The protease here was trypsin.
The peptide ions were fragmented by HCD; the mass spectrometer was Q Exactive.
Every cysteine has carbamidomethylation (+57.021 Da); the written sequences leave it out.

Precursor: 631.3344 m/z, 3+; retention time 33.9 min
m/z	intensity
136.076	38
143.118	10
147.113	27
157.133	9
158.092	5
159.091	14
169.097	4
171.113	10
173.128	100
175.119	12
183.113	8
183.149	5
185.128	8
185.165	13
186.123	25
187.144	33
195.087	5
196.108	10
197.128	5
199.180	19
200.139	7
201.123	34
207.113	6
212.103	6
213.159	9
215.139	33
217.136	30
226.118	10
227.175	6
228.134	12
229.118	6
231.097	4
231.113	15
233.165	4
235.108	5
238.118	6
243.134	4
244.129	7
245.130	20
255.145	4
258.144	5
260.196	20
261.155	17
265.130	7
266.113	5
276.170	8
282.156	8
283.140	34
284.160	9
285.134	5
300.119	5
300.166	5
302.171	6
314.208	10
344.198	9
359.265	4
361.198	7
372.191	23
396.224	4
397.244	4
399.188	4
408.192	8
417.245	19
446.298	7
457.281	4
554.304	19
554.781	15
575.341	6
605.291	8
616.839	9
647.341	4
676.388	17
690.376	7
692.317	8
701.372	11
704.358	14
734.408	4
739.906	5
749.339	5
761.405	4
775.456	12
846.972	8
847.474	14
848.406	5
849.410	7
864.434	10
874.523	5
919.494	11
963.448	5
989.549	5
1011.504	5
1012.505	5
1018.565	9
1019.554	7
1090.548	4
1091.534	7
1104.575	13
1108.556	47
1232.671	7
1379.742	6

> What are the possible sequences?
1. (-17.03)-QFLINGKPFYFHGVNK | firm, 99%

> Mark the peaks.
Y immonium = 136.076; y1 = 147.113; a2 = 231.113; y2-NH3 = 244.129; y2 = 261.155; NGK internal = 300.166; a3 = 344.198; b3 = 372.191; PFY internal = 408.192; y4 = 417.245; y5 = 554.304; y9++ = 554.781; y11++ = 647.341; PFYFH internal = 692.317; y6 = 701.372; y12++ = 704.358; PFYFHG internal = 749.339; y7 = 864.434; y8 = 1011.504; y8 isotope = 1012.505; y9-NH3 = 1091.534; y9 = 1108.556

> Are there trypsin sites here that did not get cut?
There are none.

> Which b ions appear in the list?
b3.

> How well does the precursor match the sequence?
The theoretical m/z is 631.3333, which gives an error of +1.7 ppm.

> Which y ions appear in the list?
y1, y2, y4, y5, y6, y7, y8, y9, y11 and y12.